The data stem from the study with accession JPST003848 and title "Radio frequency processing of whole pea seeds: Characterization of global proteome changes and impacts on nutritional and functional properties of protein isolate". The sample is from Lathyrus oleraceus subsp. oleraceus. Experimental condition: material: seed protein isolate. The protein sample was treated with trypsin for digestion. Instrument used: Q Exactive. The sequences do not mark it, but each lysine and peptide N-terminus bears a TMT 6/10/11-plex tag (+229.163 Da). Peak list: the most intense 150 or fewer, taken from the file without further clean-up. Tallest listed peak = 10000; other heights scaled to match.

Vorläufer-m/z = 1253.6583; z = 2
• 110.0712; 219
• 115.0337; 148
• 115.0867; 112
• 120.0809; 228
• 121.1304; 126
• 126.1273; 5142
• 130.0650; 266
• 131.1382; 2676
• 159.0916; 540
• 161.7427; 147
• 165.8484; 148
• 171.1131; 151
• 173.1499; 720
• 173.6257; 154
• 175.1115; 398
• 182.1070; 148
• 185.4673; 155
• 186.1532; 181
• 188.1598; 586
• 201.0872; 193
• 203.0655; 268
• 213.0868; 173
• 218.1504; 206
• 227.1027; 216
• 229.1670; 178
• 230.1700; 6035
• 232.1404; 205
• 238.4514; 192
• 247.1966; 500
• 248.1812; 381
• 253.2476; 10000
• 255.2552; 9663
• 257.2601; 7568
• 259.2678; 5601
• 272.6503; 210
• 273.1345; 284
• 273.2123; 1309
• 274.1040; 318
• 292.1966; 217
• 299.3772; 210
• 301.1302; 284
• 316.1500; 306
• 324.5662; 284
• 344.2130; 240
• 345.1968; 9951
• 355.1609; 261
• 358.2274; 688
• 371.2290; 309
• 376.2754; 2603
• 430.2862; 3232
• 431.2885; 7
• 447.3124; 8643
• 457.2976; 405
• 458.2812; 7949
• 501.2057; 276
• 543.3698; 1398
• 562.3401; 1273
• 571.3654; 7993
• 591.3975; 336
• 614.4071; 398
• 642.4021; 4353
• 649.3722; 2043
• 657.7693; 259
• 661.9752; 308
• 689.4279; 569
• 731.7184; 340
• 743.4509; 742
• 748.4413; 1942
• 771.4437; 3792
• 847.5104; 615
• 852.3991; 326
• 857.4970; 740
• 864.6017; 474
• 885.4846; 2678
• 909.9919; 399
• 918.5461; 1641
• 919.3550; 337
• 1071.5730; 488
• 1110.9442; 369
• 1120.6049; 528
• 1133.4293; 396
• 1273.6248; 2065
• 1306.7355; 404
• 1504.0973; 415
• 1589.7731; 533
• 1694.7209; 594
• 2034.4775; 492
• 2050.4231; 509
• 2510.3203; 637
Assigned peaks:
y1 +K: 376.28
y2 +A: 447.31
y3 +D: 562.34
y4 +S: 649.37
y5 +V: 748.44
y6 +V: 847.51
y7 +A: 918.55
y9 +SD: 1120.60
b1 +D: 345.20
b2 +L: 458.28
b3 +L: 571.37
b4 +A: 642.40
b5 +E: 771.44
b6 +N: 885.48
b7 +W: 1071.57
b9 +SD: 1273.62
a2: 430.29
a3: 543.37
a4: 614.41
a5: 743.45
a6: 857.50
AV internal: 171.11
AE internal: 201.09
SD internal: 203.07
NW-CO internal: 273.13
SDA internal: 274.10
NW internal: 301.13
SDI internal: 316.15
AENW internal: 501.21
Imm-W: 159.09
tag ion: 230.17
tag reporter: 126.13
tag reporter: 131.14
a2 isotope: 431.29
Peptide call: DLLAENWSDISDAVVSDAK
Probability correct: 99%
Could also be: n/a
Elemental formula: C104[13C]8H178N24[15N]2O38; Monoisotopic mass: 2505.3004 Da; Precursor error: +0.6 ppm; Backbone bonds with an ion: 16 of 18; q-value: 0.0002; Species: Pisum sativum; Observed mass: 2505.302 Da